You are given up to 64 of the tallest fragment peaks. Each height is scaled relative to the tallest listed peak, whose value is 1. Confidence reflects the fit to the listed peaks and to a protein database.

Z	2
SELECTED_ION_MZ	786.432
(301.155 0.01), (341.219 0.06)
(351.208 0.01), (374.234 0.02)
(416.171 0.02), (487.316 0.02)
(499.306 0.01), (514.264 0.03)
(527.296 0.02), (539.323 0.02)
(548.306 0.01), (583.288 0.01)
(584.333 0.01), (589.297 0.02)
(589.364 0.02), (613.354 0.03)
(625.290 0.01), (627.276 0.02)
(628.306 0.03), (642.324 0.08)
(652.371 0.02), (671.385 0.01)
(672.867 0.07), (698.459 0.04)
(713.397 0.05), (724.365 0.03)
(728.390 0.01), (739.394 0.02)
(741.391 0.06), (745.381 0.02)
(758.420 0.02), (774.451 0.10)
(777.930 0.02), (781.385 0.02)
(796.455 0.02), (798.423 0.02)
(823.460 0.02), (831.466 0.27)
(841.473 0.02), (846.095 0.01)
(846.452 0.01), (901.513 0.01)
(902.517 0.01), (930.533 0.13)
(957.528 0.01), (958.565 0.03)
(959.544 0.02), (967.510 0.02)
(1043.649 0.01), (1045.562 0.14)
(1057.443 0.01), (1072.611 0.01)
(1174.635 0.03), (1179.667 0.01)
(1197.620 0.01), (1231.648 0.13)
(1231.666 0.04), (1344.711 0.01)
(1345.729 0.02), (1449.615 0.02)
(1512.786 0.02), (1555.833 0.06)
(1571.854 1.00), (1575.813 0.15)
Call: LNIWDVGGQK(+86.04)SLR
Match confidence: 90%
Molecular formula: C70H114N20O21
Calculated mass: 1570.8467 Da
Explained intensity: 71%
Protein: ADP-ribosylation factor-like protein 2 (Arl2, Q9D0J4)
Position in protein: 62-74
Protein's organism: Mus musculus
Precursor neutral mass: 1570.849 Da
Stretches of unproven order: L1-N2, G8-Q9, S11-R13
Fragment annotation:
| m/z | ion |
|---|---|
| 341.219 | b3 |
| 514.264 | int. IWDV |
| 527.296 | b4 |
| 589.364 | y4 |
| 625.290 | b5-17 |
| 642.324 | b5 |
| 672.867 | y11^2 |
| 713.397 | a6 |
| 724.365 | b6-17 |
| 741.391 | b6 |
| 774.451 | y6 |
| 781.385 | b7-17 |
| 798.423 | b7 |
| 831.466 | y7 |
| 930.533 | y8 |
| 1045.562 | y9 |
| 1197.620 | b10 |
| 1231.648 | y10 |
| 1344.711 | y11 |
| 1571.854 | parent |

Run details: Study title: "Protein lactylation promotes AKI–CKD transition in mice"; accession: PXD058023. The sample comes from Mus musculus. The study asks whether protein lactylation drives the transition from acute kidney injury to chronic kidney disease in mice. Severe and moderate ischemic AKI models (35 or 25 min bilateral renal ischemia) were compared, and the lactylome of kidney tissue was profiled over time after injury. Sample conditions: material: kidney. The protease here was trypsin. Measured on timsTOF Pro. Multiply charged fragments may be listed at their singly charged m/z, since the data were charge-deconvoluted.